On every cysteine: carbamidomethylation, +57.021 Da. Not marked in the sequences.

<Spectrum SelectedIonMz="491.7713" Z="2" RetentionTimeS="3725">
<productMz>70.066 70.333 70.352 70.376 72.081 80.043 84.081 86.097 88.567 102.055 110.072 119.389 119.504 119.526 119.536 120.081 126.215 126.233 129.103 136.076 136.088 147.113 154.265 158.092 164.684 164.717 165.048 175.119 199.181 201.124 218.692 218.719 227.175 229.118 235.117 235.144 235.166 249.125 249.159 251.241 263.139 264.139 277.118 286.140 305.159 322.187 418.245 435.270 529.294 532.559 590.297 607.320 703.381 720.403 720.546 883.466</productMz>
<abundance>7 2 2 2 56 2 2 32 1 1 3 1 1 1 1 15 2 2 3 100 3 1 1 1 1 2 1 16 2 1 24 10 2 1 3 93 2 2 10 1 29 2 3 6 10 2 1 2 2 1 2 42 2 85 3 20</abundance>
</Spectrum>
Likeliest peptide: VYLDGLFR
Certainty: very high
Molecular formula: C47H71N11O12
Monoisotopic mass: 981.5284 Da
Measured neutral mass: 981.528 Da
Peak annotations:
m/z 136.08: immonium Y
m/z 235.14: a2
m/z 720.40: y6
m/z 72.08: immonium V
m/z 607.32: y5
m/z 86.10: immonium L/I
m/z 263.14: b2
m/z 883.47: y7
m/z 175.12: y1
m/z 120.08: immonium F
m/z 305.16: y2-NH3
m/z 286.14: LDG internal
m/z 435.27: y3
m/z 322.19: y2
m/z 703.38: y6-NH3
m/z 590.30: y5-NH3
m/z 158.09: y1-NH3
m/z 201.12: LD-CO internal
m/z 229.12: LD internal
m/z 418.25: y3-NH3

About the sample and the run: Organism(s): Drosophila melanogaster. Recorded for this sample: material: flight muscle. The sample was digested using trypsin. Instrument: Q Exactive HF, HCD.